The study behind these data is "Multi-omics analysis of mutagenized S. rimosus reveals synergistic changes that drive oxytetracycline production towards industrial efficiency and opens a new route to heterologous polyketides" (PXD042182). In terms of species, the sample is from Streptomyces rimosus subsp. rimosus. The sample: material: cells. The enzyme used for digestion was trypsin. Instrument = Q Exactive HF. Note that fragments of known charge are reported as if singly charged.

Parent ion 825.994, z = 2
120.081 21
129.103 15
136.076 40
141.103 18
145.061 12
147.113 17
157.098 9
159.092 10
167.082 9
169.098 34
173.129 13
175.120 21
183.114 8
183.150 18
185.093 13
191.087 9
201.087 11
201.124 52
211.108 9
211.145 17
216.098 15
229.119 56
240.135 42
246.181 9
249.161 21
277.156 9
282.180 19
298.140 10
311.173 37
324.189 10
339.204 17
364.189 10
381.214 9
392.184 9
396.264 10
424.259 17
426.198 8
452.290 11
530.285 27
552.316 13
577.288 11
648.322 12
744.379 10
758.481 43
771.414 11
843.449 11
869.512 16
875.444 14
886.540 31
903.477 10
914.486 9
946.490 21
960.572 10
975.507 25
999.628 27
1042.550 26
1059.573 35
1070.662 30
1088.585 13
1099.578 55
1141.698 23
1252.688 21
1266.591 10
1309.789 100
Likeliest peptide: EVLPAAALQGATLAVVK, probability 99%
Formula: C75H131N19O22; Calculated mass: 1649.9716 Da; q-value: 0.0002; Protein's organism: Streptomyces rimosus; Residues the ladder does not order: E1-V2, P4-A5, G10-V15
Annotation:
* 129.103 = y1-H2O
* 147.113 = y1
* 201.124 = a2
* 211.108 = b2-H2O
* 229.119 = b2
* 240.135 = int. PAA
* 246.181 = y2
* 311.173 = int. PAAA
* 324.189 = b3-H2O
* 424.259 = int. PAAAL
* 552.316 = int. PAAALQ
* 758.481 = y8
* 869.512 = y9-NH3
* 886.540 = y9
* 999.628 = y10
* 1070.662 = y11
* 1141.698 = y12
* 1309.789 = y14